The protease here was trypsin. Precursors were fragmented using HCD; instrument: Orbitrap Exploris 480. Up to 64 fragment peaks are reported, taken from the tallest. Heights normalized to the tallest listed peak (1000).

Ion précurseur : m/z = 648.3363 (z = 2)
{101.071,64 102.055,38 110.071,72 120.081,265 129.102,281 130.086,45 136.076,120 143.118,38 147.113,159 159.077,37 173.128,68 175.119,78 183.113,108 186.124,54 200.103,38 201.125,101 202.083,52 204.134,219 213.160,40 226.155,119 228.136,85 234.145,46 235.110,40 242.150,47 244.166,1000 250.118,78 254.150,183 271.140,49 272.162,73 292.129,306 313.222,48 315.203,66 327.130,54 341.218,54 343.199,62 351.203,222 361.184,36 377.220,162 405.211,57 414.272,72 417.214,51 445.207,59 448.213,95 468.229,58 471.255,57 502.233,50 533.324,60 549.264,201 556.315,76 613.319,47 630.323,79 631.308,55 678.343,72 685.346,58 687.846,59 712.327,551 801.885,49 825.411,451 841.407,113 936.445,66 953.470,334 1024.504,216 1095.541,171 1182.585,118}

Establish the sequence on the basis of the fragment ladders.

The precursor ion at m/z 648.3363 carries charge 2+, so its neutral mass is 1294.658 Da.

y fragments, read from the C-terminus, starting with one water and one proton (19.018):
y1 175.119: +156.101 = R
y? 361.184: +186.065 = perhaps W, or A + D, or E + G (order unknown)
y? 448.213: +87.029 = S
y? 549.264: +101.051 = T
y? 712.327: +163.063 = Y
y? 825.411: +113.084 = L/I
y? 953.470: +128.059 = Q
y? 1024.504: +71.034 = A
y? 1095.541: +71.037 = A
y? 1182.585: +87.044 = S
Delta (MH+ - last y): 113.08 = L/I

From a start of one proton (1.007), the b ions read from the N-terminal end:
b2 201.125: +200.118 = perhaps L/I + S, or T + V (order unknown)
b3 272.162: +71.037 = A
b4 343.199: +71.037 = A
b5 471.255: +128.056 = Q

From these steps alone: LSAAQLYTS[gap 186.065]R. L = Leu or Ile.

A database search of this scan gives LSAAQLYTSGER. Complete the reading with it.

GE weighs 186.064, for the gap of 186.065.
The whole peptide comes to 1294.652 Da, against 1294.658 measured.

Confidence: 99%
Explained peaks:
- a3, 244.166
- y6, 712.327
- y7, 825.411
- y8, 953.470
- y9, 1024.504
- y5, 549.264
- b3-H2O, 254.150
- y10, 1095.541
- imm. Y, 136.076
- y11, 1182.585
- b2-H2O, 183.113
- b2, 201.125
- y4, 448.213
- y1, 175.119
- b3, 272.162
- a2, 173.128
- y8-NH3, 936.445
- a4, 315.203
- imm. Q, 101.071
- b4, 343.199
- y8-H2O++, 468.229
- b5, 471.255
- internal-AAQ, 271.140
- internal-QL, 242.150
- internal-AQ, 200.103
- imm. E, 102.055
- internal-SA, 159.077
- y3, 361.184